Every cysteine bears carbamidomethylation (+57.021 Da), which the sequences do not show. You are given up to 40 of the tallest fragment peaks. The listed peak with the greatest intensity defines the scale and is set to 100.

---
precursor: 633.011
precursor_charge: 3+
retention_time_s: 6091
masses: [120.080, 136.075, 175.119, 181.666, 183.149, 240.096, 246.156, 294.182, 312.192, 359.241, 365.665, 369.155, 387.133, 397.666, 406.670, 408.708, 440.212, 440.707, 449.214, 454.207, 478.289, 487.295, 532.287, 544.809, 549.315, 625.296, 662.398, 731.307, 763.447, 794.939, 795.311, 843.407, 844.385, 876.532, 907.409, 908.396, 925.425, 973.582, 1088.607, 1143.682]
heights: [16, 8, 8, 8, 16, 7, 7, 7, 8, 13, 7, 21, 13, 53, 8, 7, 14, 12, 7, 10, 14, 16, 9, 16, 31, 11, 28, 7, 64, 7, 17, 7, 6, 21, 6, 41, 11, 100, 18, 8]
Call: NPDVAQLAPGFNLVNISK (0.60)
Measured neutral mass: 1896.011 Da
Peak assignments: 1088.607 -> y10, 544.809 -> y10^2+, 625.296 -> b6, 120.080 -> immonium F

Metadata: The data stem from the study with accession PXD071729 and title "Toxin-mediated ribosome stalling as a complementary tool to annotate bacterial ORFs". The material is from Mycobacterium tuberculosis H37Rv. Cleavage enzyme: trypsin. Instrument for these spectra: Orbitrap Eclipse.